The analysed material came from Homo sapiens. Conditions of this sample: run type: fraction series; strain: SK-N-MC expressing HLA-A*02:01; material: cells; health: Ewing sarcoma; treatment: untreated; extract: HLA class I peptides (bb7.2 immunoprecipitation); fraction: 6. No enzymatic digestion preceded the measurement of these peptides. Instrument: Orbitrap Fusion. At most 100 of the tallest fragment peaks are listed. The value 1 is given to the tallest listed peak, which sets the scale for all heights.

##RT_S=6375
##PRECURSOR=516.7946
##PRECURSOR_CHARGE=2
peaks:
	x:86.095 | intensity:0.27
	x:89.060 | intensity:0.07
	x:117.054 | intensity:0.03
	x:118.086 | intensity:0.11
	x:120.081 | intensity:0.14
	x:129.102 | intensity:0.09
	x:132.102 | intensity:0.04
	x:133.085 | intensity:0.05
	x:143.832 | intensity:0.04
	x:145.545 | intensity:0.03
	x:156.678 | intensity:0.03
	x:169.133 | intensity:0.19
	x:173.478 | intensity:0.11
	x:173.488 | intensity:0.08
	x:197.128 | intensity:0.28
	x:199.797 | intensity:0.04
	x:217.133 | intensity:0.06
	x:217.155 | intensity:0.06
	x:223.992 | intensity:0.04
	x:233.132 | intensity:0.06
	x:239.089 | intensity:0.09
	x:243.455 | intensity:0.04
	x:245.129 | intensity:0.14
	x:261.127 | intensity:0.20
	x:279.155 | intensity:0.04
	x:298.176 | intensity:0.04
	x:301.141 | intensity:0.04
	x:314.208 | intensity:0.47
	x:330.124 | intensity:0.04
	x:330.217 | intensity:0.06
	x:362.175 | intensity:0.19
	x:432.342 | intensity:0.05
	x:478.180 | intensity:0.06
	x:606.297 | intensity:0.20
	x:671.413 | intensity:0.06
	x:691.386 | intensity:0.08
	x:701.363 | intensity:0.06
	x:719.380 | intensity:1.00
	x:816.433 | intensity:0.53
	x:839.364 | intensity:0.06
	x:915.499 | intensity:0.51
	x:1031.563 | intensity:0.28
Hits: {"M[Oxidation]ITPFLPVV": "near certain, 99%"}
Explained intensity: 74%
Cleavages seen: 6 of 8
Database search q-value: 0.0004
Precursor neutral mass: 1031.575 Da
Annotated peaks: 118.086 y1 | 217.155 y2 | 314.208 y3 | 671.413 y6 | 261.127 b2 | 362.175 b3 | 606.297 b5 | 719.380 b6 | 816.433 b7 | 915.499 b8 | 197.128 b2-64 | 298.176 b3-64 | 701.363 b6-18 | 233.132 a2 | 691.386 a6 | 217.133 int(PF-28) | 245.129 int(PF) | 86.095 immonium L/I | 120.081 immonium F